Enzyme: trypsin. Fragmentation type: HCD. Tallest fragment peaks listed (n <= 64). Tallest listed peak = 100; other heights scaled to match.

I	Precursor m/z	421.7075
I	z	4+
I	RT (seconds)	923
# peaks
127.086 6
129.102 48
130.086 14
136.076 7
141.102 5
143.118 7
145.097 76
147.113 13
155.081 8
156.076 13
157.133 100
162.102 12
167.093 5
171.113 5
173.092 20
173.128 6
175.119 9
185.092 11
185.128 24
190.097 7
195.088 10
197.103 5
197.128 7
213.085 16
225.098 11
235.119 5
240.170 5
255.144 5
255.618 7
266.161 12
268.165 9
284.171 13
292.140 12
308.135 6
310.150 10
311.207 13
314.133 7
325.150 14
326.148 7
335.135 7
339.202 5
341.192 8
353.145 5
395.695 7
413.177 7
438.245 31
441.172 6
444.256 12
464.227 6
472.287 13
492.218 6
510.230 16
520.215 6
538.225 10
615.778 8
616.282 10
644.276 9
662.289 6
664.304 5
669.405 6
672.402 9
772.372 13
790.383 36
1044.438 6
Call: ALTAPDTSHPN(-nh3)GTPGHK [70%]
Observed mass: 1682.801 Da
Ions assigned:
- 129.102: y1-H2O
- 130.086: y1-NH3
- 147.113: y1
- 157.133: a2
- 185.128: b2
- 266.161: y2-H2O
- 268.165: b3-H2O
- 284.171: y2
- 292.140: int(PGH)
- 308.135: int(TSH-H2O)
- 314.133: int(PDT)
- 326.148: int(TSH)
- 339.202: b4-H2O
- 341.192: y3
- 353.145: int(PN(-nh3)GT)
- 395.695: y8++
- 438.245: y4
- 441.172: int(DTSH)
- 464.227: y9++
- 538.225: int(PDTSH)
- 615.778: y12++
- 616.282: y12++ isotope
- 664.304: y13++
- 772.372: y8-H2O
- 790.383: y8